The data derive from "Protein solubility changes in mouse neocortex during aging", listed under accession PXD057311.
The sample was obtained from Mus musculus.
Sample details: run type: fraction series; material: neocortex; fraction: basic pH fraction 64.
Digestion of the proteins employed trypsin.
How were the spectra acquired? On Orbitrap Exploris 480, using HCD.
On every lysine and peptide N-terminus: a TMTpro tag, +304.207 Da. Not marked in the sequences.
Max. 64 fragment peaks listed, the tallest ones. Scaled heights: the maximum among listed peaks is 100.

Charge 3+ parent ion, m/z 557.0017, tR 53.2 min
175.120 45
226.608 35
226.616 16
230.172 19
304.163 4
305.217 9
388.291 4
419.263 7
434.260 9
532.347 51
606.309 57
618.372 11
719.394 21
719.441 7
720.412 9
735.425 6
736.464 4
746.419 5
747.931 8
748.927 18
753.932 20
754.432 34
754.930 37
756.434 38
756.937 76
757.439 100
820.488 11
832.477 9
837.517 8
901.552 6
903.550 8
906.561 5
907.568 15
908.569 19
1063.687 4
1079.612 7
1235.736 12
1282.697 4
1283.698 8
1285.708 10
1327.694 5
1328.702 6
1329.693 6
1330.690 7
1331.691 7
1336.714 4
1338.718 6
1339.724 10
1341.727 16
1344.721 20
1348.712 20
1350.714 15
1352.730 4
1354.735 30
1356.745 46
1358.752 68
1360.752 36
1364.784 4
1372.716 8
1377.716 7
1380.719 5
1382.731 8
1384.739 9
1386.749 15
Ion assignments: b3 at 606.309, y6 2+ at 532.347, y1 at 175.120, b4 at 719.394, y8 at 1235.736, y8 2+ at 618.372, y4-NH3 at 820.488, b5 at 832.477, tag ion at 305.217, b1 at 434.260, y4 at 837.517, y4 2+ at 419.263, y3-NH3 at 719.441, y6 at 1063.687, y3 at 736.464, y2 at 304.163
Hits:
1. EGDLLTKER | confident
Modifications: only the fixed ones; Molecular formula: C60[13C]14H127N15[15N]4O23; Monoisotopic mass: 1667.9703 Da; Bond coverage: 7 of 8; Observed mass: 1667.983 Da; Stretches of unproven order: G2-D3